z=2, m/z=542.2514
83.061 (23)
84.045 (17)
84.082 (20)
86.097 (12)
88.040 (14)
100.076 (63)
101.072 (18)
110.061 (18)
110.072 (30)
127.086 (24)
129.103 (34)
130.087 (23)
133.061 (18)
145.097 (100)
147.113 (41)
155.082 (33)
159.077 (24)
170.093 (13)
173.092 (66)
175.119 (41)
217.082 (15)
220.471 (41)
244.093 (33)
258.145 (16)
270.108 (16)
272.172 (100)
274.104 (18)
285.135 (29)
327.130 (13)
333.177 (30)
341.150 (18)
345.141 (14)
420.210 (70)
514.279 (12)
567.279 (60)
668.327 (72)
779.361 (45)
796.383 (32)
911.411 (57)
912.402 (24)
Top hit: ATDQTFSE(cam)K (high, 90%)
Modified residues: carbamidomethylation on E8 | Elemental formula: C45H70N12O19 | Calculated monoisotopic mass: 1082.4880 Da | Intensity explained: 63% | Cleavages seen: 7 of 8 | Observed mass: 1082.488 Da
Annotation: 145.097 a2, 668.327 y5, 420.210 y3, 173.092 b2, 567.279 y4, 911.411 y7, 779.361 y6-NH3, 147.113 y1, 129.103 y1-H2O, 155.082 b2-H2O, 244.093 int DQ, 796.383 y6, 333.177 y2, 130.087 y1-NH3, 84.082 imm. K-NH3, 274.104 int SE(cam), 101.072 imm. Q, 84.045 imm. Q-NH3, 270.108 b3-H2O, 217.082 int TD, 345.141 int TDQ, 88.040 imm. D, 327.130 int TDQ-H2O

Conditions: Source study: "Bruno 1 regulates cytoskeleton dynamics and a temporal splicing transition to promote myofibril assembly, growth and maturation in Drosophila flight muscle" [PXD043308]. The sample was sourced from Drosophila melanogaster. Conditions of this sample: material: flight muscle. Proteolysis: trypsin. Fragmentation: HCD; instrument: Q Exactive HF.